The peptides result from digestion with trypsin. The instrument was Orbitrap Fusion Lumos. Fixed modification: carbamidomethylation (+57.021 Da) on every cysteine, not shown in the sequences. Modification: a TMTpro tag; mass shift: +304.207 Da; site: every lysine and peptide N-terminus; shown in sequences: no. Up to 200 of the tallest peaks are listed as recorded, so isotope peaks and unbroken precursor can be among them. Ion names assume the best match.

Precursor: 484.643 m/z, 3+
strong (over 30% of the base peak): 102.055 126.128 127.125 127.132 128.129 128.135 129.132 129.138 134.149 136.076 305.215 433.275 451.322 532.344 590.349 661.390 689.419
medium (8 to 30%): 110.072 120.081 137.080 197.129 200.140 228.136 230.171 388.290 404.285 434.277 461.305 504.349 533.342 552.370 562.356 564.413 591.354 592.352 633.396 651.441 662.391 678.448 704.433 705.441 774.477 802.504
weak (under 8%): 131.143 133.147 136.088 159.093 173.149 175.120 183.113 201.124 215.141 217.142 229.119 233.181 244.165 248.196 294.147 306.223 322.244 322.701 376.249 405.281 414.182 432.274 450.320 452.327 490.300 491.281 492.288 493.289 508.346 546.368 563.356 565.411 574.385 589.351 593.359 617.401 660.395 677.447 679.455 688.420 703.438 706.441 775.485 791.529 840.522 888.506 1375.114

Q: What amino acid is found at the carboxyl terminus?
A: K (lysine).

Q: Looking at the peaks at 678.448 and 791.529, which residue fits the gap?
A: The interval measures 113.081 and matches leucine or isoleucine (L/I), residue mass 113.084.

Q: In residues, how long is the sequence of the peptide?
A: Residue count: 7.

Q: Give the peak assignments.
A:
* 451.322 = y1
* 433.275 = b1
* 661.390 = b3
* 128.129 = tag reporter
* 127.125 = tag reporter
* 129.138 = tag reporter
* 128.135 = tag reporter
* 127.132 = tag reporter
* 129.132 = tag reporter
* 134.149 = tag reporter
* 126.128 = tag reporter
* 532.344 = b2
* 102.055 = immonium E
* 305.215 = intact tag
* 564.413 = y2
* 662.391 = b3+i
* 678.448 = y3
* 633.396 = a3
* 774.477 = b4
* 504.349 = a2
* 533.342 = b2+i
* 200.140 = internal IN-CO
* 434.277 = b1+i
* 228.136 = internal IN
* 405.281 = a1
* 452.327 = y1+i
* 888.506 = b5
* 201.124 = internal VE-CO
* 229.119 = internal VE
* 565.411 = y2+i
* 133.147 = tag reporter
* 775.485 = b4+i
* 679.455 = y3+i
* 131.143 = tag reporter
* 791.529 = y4

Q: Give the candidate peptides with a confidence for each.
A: QVEINLK
Est. probability: 0.99
Other possibilities: nothing close